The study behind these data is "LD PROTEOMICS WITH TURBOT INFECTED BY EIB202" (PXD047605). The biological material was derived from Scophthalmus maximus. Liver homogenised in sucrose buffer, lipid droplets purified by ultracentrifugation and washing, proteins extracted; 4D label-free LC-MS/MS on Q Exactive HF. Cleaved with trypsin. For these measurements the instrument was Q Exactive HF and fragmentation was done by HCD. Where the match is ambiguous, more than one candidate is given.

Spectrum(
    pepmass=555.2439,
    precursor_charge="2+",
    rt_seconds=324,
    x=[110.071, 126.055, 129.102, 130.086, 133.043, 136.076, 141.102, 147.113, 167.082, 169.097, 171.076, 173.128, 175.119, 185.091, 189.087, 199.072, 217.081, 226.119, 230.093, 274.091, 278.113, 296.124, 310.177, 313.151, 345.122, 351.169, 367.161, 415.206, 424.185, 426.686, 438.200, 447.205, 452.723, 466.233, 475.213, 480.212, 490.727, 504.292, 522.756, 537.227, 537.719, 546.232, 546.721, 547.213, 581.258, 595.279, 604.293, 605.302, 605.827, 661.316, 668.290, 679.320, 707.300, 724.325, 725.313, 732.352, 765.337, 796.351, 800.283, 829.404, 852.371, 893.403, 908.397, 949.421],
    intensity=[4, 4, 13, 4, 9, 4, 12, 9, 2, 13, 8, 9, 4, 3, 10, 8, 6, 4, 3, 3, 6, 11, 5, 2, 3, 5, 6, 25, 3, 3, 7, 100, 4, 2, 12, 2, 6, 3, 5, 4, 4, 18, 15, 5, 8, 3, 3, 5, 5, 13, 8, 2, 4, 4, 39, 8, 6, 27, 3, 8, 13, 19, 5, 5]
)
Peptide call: ESPAGSTEGM[+15.9949]K [99%]
PTMs: oxidation on M10; Theoretical neutral mass: 1108.4707 Da; Mass error: +2.3 ppm; Share of listed intensity explained: 70%; Observed mass: 1108.473 Da
Assignments: y1-H2O (129.102), y1-NH3 (130.086), internal PA-CO (141.102), y1 (147.113), internal SP-H2O (167.082), internal PA (169.097), internal SP (185.091), a2 (189.087), b2-H2O (199.072), b2 (217.081), internal PAG (226.119), b3-H2O (296.124), internal SPAG (313.151), y3 (351.169), b4-H2O (367.161), y9-CH4SO(2+) (415.206), b5-H2O (424.185), y9-H2O(2+) (438.200), y9(2+) (447.205), y4 (480.212), p-H2O(2+) (546.232), y5 (581.258), y6-CH4SO (604.293), y7-CH4SO (661.316), y6 (668.290), y7-H2O (707.300), y7 (725.313), y8-CH4SO (732.352), y8 (796.351), y9-CH4SO (829.404), y9 (893.403)